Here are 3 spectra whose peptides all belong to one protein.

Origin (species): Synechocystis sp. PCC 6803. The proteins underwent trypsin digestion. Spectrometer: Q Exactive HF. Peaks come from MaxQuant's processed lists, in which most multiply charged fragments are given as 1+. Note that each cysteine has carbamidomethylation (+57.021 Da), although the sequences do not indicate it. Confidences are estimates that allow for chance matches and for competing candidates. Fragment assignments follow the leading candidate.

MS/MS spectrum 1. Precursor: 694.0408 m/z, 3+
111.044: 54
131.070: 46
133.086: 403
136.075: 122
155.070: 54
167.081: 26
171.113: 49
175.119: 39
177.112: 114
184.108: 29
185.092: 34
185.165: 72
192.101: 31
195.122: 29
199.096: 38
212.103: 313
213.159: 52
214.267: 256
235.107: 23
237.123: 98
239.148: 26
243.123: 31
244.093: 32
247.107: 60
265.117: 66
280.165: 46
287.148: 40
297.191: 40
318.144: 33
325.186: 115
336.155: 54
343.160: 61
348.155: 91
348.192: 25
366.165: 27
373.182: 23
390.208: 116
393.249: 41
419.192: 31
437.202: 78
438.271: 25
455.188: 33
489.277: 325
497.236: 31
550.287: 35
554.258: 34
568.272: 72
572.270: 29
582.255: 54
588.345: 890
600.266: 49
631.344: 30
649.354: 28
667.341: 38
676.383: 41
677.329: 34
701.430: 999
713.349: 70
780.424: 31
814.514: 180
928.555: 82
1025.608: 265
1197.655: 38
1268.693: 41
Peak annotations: imm(Y) (136.075), int VA (171.113), y(1)+ (175.119), int PN-CO (184.108), int IV-CO (185.165), int PN (212.103), int IV (213.159), int YA (235.107), a(2)+ (237.123), int AGD (244.093), b(2)-H2O+ (247.107), b(2)+ (265.117), int TYA-H2O (318.144), int PNI (325.186), int TYA (336.155), int VAGD (343.160), b(3)-H2O+ (348.155), int YAI (348.192), b(3)+ (366.165), y(3)-NH3+ (373.182), y(3)+ (390.208), int TTYA (437.202), int PNII (438.271), y(4)+ (489.277), a(5)+ (572.270), b(5)-H2O+ (582.255), y(5)+ (588.345), b(5)+ (600.266), y(6)+ (701.430), b(6)+ (713.349), y(7)+ (814.514), y(8)+ (928.555), y(9)+ (1025.608), y(11)+ (1197.655), y(12)+ (1268.693)
Matches: {"YTTYAIVAGDPNIIVVNTR": "fairly confident, 95%"}

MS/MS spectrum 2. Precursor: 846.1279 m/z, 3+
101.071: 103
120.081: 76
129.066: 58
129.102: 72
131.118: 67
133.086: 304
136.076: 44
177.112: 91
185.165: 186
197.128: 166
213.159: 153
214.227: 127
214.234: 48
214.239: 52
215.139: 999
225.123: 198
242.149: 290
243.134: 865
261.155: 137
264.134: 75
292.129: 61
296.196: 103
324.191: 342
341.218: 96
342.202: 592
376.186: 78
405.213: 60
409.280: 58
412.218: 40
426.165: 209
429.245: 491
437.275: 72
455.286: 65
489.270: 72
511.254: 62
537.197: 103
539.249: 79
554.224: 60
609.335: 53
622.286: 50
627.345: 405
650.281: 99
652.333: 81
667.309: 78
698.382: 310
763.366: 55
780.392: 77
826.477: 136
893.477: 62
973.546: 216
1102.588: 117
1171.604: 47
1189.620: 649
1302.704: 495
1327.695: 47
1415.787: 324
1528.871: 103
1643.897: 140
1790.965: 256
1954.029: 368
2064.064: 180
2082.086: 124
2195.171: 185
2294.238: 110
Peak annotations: imm(Q) (101.071), imm(F) (120.081), y(1)-H2O+ (129.102), imm(Y) (136.076), int IV-CO (185.165), int IV (213.159), a(2)+ (215.139), b(2)-H2O+ (225.123), int LQ (242.149), b(2)+ (243.134), y(2)+ (261.155), int QY-CO (264.134), int QY (292.129), b(3)-H2O+ (324.191), int VLQ (341.218), b(3)+ (342.202), int FDI (376.186), int LQY (405.213), y(4)-NH3+ (412.218), int YFD (426.165), y(4)+ (429.245), b(4)-H2O+ (437.275), b(4)+ (455.286), int FDIL (489.270), int YFDI (539.249), int QYFD (554.224), y(6)-H2O+ (609.335), y(6)+ (627.345), y(7)+ (698.382), y(8)+ (826.477), b(7)+ (893.477), y(9)+ (973.546), y(10)+ (1102.588), y(11)-H2O+ (1171.604), y(11)+ (1189.620), y(12)+ (1302.704), y(13)+ (1415.787), y(14)+ (1528.871), y(15)+ (1643.897), y(16)+ (1790.965), y(17)+ (1954.029), y(18)-H2O+ (2064.064), y(18)+ (2082.086), y(19)+ (2195.171), y(20)+ (2294.238)
Matches: {"EIVLQYFDILLSEFKAPTPANK": "confident, 99%"}

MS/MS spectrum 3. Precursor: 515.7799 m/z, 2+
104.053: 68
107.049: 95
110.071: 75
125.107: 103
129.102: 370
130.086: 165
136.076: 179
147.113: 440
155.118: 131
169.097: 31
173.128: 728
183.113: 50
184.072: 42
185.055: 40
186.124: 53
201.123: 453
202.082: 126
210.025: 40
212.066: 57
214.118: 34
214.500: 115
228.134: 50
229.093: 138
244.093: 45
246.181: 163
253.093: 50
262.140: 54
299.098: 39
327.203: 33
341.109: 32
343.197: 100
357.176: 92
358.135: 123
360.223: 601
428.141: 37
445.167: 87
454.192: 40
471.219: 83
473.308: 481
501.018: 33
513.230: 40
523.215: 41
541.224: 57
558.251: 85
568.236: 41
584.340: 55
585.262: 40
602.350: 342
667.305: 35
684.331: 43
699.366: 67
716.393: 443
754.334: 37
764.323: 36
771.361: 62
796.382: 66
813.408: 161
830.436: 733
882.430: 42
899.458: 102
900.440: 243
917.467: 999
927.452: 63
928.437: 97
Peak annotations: y(1)-H2O+ (129.102), y(1)-NH3+ (130.086), y(1)+ (147.113), a(2)+ (173.128), b(2)-H2O+ (183.113), int SN-H2O (184.072), int NV-CO (186.124), b(2)+ (201.123), int SN (202.082), int NV (214.118), int IN (228.134), int NN (229.093), int NE (244.093), y(2)+ (246.181), int INV (327.203), y(3)-NH3+ (343.197), int NEI (357.176), int NNE (358.135), y(3)+ (360.223), int SNNE (445.167), int NNEI (471.219), y(4)+ (473.308), b(5)-NH3+ (541.224), b(5)+ (558.251), y(5)-H2O+ (584.340), y(5)+ (602.350), y(6)-NH3+ (699.366), y(6)+ (716.393), y(7)-NH3+ (813.408), y(7)+ (830.436), y(8)-H2O+ (899.458), y(8)-NH3+ (900.440), y(8)+ (917.467)
Matches: {"LSNNEINVK": "confident, 99%"}

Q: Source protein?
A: Phycobiliprotein ApcE (apcE, Q55544).

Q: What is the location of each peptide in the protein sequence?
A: YTTYAIVAGDPNIIVVNTR (162-180), EIVLQYFDILLSEFKAPTPANK (218-239), LSNNEINVK (767-775).

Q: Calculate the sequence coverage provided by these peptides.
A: Of 896 residues, they cover 50 (6%).